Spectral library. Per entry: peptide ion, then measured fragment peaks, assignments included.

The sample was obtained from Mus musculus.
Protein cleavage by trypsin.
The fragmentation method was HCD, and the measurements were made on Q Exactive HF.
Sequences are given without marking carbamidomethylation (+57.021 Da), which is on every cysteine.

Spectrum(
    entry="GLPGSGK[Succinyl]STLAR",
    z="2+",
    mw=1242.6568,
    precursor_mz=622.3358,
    mass=[101.071, 110.072, 115.087, 120.081, 127.087, 129.103, 130.086, 136.076, 140.108, 143.082, 143.118, 145.061, 147.113, 155.081, 158.093, 171.113, 173.093, 175.119, 183.113, 184.097, 185.092, 200.139, 201.123, 212.103, 213.086, 214.119, 216.533, 216.560, 228.135, 242.114, 246.156, 247.129, 248.161, 281.125, 284.124, 299.135, 299.172, 304.692, 316.162, 359.239, 451.731, 452.231, 460.297, 478.271, 487.275, 509.234, 519.272, 527.248, 528.278, 537.283, 537.689, 547.319, 547.410, 565.759, 732.431, 775.439, 790.371, 832.452, 876.484, 902.459, 903.445, 919.486, 976.506, 1073.561],
    intensity=[3, 7, 3, 3, 6, 6, 3, 3, 3, 2, 26, 2, 3, 19, 2, 5, 1, 13, 2, 14, 1, 2, 1, 1, 1, 2, 8, 2, 1, 9, 5, 2, 2, 2, 2, 2, 2, 2, 3, 2, 2, 3, 4, 4, 34, 2, 2, 3, 17, 100, 1, 17, 1, 2, 2, 3, 2, 9, 2, 2, 4, 10, 17, 10],
    assignment=["", "", "", "", "int. PG-CO", "", "", "", "", "", "a_2", "int. GS", "", "int. PG", "y_1-NH3", "b_2", "", "y_1", "", "", "", "", "", "", "", "", "", "", "", "int. PGS", "y_2", "", "", "", "", "int. PGSG", "", "", "", "y_3", "y_8-NH3++", "", "", "", "", "", "", "int. PGSGK[Succinyl]", "y_10-H2O++", "y_10++", "", "y_5", "", "", "", "y_6", "", "y_7", "", "y_8-NH3", "", "y_8", "y_9", "y_10"]
)
P(correct): 0.99

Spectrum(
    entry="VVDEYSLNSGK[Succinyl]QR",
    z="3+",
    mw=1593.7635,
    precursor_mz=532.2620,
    mass=[101.071, 102.055, 110.072, 115.086, 120.081, 129.102, 130.086, 133.086, 136.075, 147.113, 149.045, 155.082, 165.090, 167.055, 171.149, 173.092, 173.128, 175.119, 177.112, 183.076, 183.112, 184.096, 199.144, 201.087, 201.122, 215.101, 216.403, 216.430, 217.081, 221.084, 225.042, 239.094, 245.076, 247.127, 251.103, 254.150, 258.159, 277.215, 282.144, 286.150, 298.176, 299.060, 303.177, 304.669, 310.175, 326.171, 333.686, 383.692, 403.231, 408.138, 441.217, 457.212, 515.355, 588.309, 620.272, 638.288, 666.368, 669.321, 675.342, 688.370, 766.380, 772.358, 789.382, 865.445],
    intensity=[5, 9, 14, 5, 12, 23, 14, 16, 35, 26, 6, 16, 4, 9, 36, 33, 7, 20, 5, 20, 5, 33, 10, 61, 7, 6, 20, 15, 8, 6, 7, 12, 17, 14, 22, 19, 7, 11, 5, 7, 6, 7, 8, 5, 10, 25, 14, 64, 9, 5, 19, 21, 6, 15, 12, 4, 11, 11, 15, 5, 100, 7, 14, 8],
    assignment=["imm(Q)", "imm(E)", "", "", "", "", "", "", "imm(Y)", "", "", "", "", "", "a_2", "", "", "y_1", "", "", "", "", "b_2", "", "", "", "", "", "", "", "", "", "", "", "", "", "", "", "", "y_2-NH3", "", "", "y_2", "", "", "", "", "", "", "", "", "", "", "y_4", "", "b_11-NH3++", "", "", "y_5", "", "", "y_6-NH3", "y_6", ""]
)
P(correct): 0.99